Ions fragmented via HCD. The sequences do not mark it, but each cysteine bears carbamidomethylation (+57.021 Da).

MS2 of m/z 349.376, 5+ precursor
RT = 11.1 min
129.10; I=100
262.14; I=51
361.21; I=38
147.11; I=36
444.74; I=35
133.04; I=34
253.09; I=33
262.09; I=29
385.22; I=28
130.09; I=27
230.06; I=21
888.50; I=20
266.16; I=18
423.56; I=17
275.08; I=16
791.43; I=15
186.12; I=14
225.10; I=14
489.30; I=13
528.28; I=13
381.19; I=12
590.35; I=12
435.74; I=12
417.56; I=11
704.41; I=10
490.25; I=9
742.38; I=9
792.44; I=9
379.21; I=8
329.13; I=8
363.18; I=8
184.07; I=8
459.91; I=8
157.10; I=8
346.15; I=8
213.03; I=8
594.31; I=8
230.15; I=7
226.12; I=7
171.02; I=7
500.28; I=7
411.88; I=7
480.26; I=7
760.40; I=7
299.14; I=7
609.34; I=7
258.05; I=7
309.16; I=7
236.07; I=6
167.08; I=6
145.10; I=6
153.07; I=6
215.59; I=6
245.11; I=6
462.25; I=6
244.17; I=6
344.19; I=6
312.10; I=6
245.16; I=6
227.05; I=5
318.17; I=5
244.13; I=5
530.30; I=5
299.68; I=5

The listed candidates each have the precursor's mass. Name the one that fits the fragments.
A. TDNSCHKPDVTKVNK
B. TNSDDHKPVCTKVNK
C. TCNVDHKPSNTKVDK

Result: C, TCNVDHKPSNTKVDK. b and y ions matched: 2 for A, 2 for B and 11 for C.

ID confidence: confident
Peak assignments: 129.10 y(1)-H2O | 262.14 y(2) | 361.21 y(3) | 147.11 y(1) | 444.74 y(8) 2+ | 133.04 C(cam) immonium | 262.09 b(2) | 385.22 y(10) 3+ | 130.09 y(1)-NH3 | 423.56 y(11) 3+ | 791.43 y(7) | 489.30 y(4) | 528.28 internal PSNTK | 381.19 internal DHK | 590.35 y(5) | 435.74 y(8)-H2O 2+ | 480.26 internal VDHK | 299.14 internal PSN | 245.11 y(2)-NH3 | 344.19 y(6)-NH3 2+ | 245.16 y(4) 2+ | 244.13 y(2)-H2O